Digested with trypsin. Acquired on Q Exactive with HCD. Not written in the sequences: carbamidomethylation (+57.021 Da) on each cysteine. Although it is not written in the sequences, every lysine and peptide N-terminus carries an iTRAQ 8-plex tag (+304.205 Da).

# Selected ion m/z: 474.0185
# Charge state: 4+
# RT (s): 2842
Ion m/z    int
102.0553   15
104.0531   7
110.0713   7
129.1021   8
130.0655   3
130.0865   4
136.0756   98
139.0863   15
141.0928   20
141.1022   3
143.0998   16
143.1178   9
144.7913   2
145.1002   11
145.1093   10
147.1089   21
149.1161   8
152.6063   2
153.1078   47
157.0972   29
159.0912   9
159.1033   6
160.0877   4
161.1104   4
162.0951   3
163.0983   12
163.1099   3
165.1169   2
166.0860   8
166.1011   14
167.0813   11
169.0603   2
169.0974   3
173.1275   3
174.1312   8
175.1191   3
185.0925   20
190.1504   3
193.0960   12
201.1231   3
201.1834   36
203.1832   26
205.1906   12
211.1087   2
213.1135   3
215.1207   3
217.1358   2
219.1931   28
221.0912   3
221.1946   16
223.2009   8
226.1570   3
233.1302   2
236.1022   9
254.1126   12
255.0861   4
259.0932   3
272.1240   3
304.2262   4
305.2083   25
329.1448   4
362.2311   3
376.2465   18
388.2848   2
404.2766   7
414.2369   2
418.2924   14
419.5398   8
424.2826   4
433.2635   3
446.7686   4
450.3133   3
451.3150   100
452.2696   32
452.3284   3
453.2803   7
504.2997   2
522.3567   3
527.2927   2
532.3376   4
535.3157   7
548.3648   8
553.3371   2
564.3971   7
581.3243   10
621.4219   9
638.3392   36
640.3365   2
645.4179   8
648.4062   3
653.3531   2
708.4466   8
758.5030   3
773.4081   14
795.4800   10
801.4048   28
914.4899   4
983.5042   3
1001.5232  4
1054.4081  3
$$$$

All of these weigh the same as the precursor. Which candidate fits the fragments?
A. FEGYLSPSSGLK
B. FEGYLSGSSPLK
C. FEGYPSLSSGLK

Candidate A. Ion types: b and y; matched: 11 for A, 8 for B and 8 for C.

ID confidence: firm
Fragment ions: 451.3150 y1 | 226.1570 y1^2 | 564.3971 y2 | 621.4219 y3 | 708.4466 y4 | 795.4800 y5 | 446.7686 y6^2 | 452.2696 b1 | 581.3243 b2 | 638.3392 b3 | 801.4048 b4 | 914.4899 b5 | 1001.5232 b6 | 983.5042 b6-H2O | 424.2826 a1 | 553.3371 a2 | 773.4081 a4 | 254.1126 internal SPS-H2O | 272.1240 internal SPS | 329.1448 internal PSSG | 102.0553 E immonium | 136.0756 Y immonium | 305.2083 intact tag